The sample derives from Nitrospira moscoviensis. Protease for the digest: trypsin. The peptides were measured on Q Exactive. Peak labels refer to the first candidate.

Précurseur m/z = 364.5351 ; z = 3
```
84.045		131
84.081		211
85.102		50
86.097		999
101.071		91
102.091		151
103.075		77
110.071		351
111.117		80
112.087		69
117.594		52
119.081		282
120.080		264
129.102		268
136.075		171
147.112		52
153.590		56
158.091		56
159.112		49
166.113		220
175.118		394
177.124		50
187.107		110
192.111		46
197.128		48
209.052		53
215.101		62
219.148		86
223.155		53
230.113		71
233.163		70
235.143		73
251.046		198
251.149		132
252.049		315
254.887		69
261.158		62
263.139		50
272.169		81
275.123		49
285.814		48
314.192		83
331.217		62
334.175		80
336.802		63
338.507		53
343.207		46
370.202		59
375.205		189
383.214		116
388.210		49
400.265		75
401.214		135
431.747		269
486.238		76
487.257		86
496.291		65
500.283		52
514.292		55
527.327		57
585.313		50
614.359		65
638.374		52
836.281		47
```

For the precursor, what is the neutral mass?
Multiplying (m/z − 1.00728) by 3 gives a neutral mass of 1090.583 Da.

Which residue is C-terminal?
R, arginine.

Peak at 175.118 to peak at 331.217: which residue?
Gap 156.099: arginine (R), residue mass 156.101.

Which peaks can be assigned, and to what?
175.118 -> y1, 331.217 -> y2, 166.113 -> y2 2+, 375.205 -> y6 2+, 431.747 -> y7 2+, 230.113 -> b2, 158.091 -> y1-NH3, 314.192 -> y2-NH3, 486.238 -> y4-NH3, 585.313 -> y5-NH3, 84.045 -> imm(Q-NH3), 86.097 -> imm(L/I), 101.071 -> imm(Q), 112.087 -> imm(R-NH3), 120.080 -> imm(F)

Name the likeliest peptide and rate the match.
- TQIFVGDRR, almost certain, 99%

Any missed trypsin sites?
Yes, 1: after R8.

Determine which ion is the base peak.
m/z 86.097 is imm(L/I): the immonium ion of leucine or isoleucine.

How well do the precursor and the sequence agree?
Computed m/z 364.5367, giving -4.5 ppm error.